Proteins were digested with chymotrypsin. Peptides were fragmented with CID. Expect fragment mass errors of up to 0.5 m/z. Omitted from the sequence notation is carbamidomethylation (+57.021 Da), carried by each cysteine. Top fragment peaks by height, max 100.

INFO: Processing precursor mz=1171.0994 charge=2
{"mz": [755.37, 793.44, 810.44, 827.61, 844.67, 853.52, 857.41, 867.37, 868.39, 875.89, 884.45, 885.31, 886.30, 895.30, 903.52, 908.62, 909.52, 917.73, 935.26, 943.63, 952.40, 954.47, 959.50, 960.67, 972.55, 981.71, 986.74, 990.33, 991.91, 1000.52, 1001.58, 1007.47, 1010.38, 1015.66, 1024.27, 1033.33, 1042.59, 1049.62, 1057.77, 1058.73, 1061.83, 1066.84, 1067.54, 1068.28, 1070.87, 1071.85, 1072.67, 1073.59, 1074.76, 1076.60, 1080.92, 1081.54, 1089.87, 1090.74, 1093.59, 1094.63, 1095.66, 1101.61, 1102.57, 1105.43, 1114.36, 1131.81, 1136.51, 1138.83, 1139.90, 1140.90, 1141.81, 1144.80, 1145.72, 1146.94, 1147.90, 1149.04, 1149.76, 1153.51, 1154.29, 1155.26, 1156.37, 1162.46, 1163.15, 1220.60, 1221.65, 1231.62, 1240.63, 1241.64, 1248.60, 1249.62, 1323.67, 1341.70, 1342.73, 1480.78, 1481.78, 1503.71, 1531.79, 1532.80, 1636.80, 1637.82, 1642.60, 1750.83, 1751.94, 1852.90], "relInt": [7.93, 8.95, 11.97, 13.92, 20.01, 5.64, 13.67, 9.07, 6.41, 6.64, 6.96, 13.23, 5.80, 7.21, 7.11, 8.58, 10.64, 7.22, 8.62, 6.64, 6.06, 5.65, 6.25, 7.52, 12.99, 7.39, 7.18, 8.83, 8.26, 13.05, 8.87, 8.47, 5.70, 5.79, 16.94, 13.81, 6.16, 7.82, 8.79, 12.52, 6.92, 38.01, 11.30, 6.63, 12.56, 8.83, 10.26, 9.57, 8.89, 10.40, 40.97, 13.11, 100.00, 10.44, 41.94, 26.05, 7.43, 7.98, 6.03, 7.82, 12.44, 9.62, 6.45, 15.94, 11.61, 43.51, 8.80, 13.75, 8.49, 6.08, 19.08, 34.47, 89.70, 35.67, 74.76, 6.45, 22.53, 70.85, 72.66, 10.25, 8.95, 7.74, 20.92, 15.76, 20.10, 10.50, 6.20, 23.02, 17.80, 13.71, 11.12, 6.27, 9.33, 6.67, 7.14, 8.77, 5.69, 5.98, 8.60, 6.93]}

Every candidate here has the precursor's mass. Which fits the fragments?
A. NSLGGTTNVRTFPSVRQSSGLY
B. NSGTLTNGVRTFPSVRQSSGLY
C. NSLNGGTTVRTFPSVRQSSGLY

B
b and y ions matched: 16 for A, 20 for B and 16 for C.

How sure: firm, 99%
Matched peaks: precursor-H2O++ at 1162.46 | y10 at 1093.59 | b21++ at 1080.92 | y10 13C at 1094.63 | y12 at 1341.70 | y11 at 1240.63 | b12 at 1248.60 | y12 13C at 1342.73 | y11 13C at 1241.64 | y15++ at 827.61 | y13-NH3 at 1480.78 | b10 at 1000.52 | a10 at 972.55 | y20++ at 1070.87 | y21++ at 1114.36 | y7 at 810.44 | y13-NH3 13C at 1481.78 | y8 at 909.52 | b12 13C at 1249.62 | y10-NH3 at 1076.60 | b15 at 1531.79 | y7-NH3 at 793.44 | b10 13C at 1001.58 | y15-NH3 13C at 1637.82 | y17++ at 935.26 | b17++ at 908.62 | b11 at 1101.61 | b12-NH3 at 1231.62 | y15-NH3 at 1636.80 | y16++ at 884.45 | b15 13C at 1532.80 | y12-H2O at 1323.67 | b11 13C at 1102.57 | y16-NH3 at 1750.83